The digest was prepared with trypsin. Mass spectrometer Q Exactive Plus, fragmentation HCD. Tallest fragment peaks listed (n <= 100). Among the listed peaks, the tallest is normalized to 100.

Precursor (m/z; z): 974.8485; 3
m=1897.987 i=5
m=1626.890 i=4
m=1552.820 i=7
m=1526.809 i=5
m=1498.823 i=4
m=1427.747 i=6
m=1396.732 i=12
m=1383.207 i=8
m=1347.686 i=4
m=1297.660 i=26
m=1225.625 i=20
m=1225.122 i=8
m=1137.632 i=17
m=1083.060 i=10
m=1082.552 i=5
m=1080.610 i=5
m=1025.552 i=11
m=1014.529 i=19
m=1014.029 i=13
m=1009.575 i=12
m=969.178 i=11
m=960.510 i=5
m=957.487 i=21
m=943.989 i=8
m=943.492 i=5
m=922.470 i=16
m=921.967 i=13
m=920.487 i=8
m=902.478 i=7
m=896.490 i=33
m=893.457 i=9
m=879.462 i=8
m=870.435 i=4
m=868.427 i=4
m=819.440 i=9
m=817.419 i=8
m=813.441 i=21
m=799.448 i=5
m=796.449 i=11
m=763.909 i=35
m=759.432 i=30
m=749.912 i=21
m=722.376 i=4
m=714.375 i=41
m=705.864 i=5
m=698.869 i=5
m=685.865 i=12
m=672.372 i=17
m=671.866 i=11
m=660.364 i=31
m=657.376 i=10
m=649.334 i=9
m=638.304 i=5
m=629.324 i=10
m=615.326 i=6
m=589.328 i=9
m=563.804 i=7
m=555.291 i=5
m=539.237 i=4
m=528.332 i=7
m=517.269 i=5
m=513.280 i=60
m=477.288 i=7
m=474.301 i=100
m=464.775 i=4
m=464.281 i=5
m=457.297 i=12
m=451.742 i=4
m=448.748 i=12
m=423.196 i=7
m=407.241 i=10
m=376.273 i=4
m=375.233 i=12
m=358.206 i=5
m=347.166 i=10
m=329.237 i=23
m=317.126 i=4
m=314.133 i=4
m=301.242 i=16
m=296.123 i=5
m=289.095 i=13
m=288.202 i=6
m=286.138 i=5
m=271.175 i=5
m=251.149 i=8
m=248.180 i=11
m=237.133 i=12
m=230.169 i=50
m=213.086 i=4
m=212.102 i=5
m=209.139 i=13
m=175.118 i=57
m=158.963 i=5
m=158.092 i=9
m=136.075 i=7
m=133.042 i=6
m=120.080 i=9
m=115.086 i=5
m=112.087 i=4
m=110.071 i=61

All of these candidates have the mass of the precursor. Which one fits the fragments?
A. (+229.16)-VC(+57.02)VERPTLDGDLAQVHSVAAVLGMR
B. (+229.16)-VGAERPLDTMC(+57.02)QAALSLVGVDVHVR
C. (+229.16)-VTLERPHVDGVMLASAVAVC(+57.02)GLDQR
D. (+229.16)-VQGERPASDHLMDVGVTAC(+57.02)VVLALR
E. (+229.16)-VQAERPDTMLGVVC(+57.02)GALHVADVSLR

Option E. The matched b and y ions number 4 for A, 6 for B, 3 for C, 7 for D and 39 for E.

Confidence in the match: high
Labelled peaks: [(474.301, "y4"), (110.071, "imm. H"), (513.280, "b7(2+)"), (175.118, "y1"), (230.169, "tag ion"), (714.375, "b11(2+)"), (763.909, "b12(2+)"), (896.490, "y8"), (660.364, "y6"), (759.432, "y7"), (1297.660, "y12"), (329.237, "b1"), (813.441, "b13(2+)"), (957.487, "b16(2+)"), (1225.625, "b21(2+) M+1"), (1014.529, "b17(2+) M+1"), (1137.632, "y11"), (922.470, "b15(2+) M+1"), (301.242, "a1"), (1014.029, "b17(2+)"), (921.967, "b15(2+)"), (289.095, "internal C(+57.02)GA"), (209.139, "internal HV-CO"), (1396.732, "y13"), (237.133, "internal HV"), (1009.575, "y9"), (375.233, "y3"), (448.748, "y8(2+)"), (457.297, "b2"), (685.865, "b10(2+)"), (796.449, "b5-NH3"), (1025.552, "b7"), (969.178, "prec-NH3(3+)"), (407.241, "b5(2+)"), (657.376, "b4"), (1083.060, "b18(2+) M+1"), (629.324, "b9(2+)"), (893.457, "b14(2+)"), (649.334, "y12(2+)"), (158.092, "y1-NH3"), (589.328, "y5"), (879.462, "y8-NH3"), (1225.122, "b21(2+)"), (251.149, "internal LH"), (528.332, "b3"), (1552.820, "y15"), (563.804, "b8(2+)"), (423.196, "internal HVAD"), (133.042, "imm. C(cam)"), (1427.747, "b11"), (288.202, "y2"), (1080.610, "y10"), (1897.987, "y18"), (296.123, "internal PDT-H2O"), (1082.552, "b18(2+)"), (555.291, "b8-NH3(2+)"), (271.175, "y2-NH3"), (358.206, "y3-NH3"), (698.869, "y13(2+)"), (286.138, "internal VAD"), (1526.809, "b12"), (705.864, "b11-NH3(2+)"), (1498.823, "a12"), (112.087, "imm. R-NH3"), (317.126, "internal VC(+57.02)G"), (314.133, "internal PDT"), (213.086, "internal PD")]